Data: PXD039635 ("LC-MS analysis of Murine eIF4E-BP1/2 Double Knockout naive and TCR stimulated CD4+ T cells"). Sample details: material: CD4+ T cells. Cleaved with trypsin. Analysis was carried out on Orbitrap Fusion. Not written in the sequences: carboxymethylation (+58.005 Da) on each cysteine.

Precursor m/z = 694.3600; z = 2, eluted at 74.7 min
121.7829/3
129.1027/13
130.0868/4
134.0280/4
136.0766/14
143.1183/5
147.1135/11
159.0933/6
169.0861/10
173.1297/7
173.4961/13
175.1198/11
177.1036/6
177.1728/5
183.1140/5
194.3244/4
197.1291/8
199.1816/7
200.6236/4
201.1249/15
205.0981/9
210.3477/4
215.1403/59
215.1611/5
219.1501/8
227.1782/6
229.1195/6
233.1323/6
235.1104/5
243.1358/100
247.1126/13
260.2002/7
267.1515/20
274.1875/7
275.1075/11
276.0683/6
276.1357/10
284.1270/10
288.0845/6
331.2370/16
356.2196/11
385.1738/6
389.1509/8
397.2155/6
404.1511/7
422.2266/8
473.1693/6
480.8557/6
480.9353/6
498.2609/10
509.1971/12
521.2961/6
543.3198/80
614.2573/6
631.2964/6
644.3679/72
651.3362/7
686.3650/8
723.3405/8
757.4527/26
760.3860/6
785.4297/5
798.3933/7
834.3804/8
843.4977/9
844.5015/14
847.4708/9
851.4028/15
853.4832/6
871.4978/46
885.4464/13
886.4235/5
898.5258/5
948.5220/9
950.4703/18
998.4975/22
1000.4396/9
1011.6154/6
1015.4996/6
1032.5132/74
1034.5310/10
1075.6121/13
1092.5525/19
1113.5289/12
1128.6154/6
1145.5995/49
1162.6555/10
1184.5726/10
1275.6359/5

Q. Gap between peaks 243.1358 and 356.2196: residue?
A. The step is 113.0838; leucine or isoleucine (L/I) has residue mass 113.0841 and matches it.

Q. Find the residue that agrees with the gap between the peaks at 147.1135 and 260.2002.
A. The two peaks differ by 113.0867; this matches leucine or isoleucine (L/I), residue mass 113.0841.

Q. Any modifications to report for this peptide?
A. None to report.

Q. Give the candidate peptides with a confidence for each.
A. LEICNLTPDALK [0.99]

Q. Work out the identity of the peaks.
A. 129.10 = y1-H2O | 130.09 = y1-NH3 | 147.11 = y1 | 215.14 = a2 | 243.14 = b2 | 247.11 = int. IC-CO | 260.20 = y2 | 275.11 = int. IC | 276.07 = int. CN | 284.13 = int. PDA | 331.24 = y3 | 356.22 = b3 | 385.17 = int. TPDA | 389.15 = int. ICN | 404.15 = int. EIC | 543.32 = y5 | 614.26 = b5-NH3 | 644.37 = y6 | 757.45 = y7 | 853.48 = y8-H2O | 871.50 = y8 | 1032.51 = y9 | 1145.60 = y10